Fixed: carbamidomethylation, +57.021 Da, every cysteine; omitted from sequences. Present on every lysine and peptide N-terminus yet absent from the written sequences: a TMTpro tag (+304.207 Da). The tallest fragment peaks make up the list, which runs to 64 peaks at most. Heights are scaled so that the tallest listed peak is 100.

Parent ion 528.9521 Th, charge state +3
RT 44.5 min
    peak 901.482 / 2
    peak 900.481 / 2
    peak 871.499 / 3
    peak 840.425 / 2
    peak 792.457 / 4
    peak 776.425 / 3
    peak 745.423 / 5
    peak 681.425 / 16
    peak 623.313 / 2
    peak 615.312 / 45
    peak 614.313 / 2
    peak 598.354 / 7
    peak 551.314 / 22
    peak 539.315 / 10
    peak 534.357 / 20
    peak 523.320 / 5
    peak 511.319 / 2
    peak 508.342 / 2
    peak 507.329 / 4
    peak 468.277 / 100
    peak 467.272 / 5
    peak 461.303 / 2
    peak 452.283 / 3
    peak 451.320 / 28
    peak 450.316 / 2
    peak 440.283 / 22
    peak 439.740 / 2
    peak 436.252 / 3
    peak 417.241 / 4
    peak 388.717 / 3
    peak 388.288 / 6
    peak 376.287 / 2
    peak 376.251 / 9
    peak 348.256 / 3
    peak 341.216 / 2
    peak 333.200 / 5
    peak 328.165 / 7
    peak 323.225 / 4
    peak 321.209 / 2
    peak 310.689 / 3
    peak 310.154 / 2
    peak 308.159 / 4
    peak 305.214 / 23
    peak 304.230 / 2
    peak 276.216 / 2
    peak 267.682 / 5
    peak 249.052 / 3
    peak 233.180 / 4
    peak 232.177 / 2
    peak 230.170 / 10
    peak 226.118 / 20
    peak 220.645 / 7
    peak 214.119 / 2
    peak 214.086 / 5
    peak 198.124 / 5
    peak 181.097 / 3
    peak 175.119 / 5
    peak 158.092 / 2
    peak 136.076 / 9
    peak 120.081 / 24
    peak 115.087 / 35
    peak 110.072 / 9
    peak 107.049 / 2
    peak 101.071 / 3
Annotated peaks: 451.320 -> y(1), 598.354 -> y(2), 745.423 -> y(3), 468.277 -> b(1), 615.312 -> b(2), 840.425 -> b(4), 534.357 -> y(2)-CH4SO, 681.425 -> y(3)-CH4SO, 551.314 -> b(2)-CH4SO, 776.425 -> b(4)-CH4SO, 440.283 -> a(1), 198.124 -> int(PQ-CO), 226.118 -> int(PQ), 101.071 -> immonium Q, 120.081 -> immonium F, 136.076 -> immonium Y, 305.214 -> whole tag
Peptide: YM[+15.9949]PQFM[+15.9949]K
Match probability: 99%
Other possibilities: none found
Precursor mass error: +0.5 ppm
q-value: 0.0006
Protein match: Oligoribonuclease, mitochondrial (REXO2, Q9Y3B8)
Neutral mass: 1583.834 Da
Stretches of unproven order: P3-Q4

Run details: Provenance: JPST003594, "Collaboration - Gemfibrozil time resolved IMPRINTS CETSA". Species sampled: Homo sapiens. Sample conditions: strain: PC3; fraction: 18. Digestion of the proteins employed trypsin. The peptide ions were fragmented by HCD; the mass spectrometer was Q Exactive.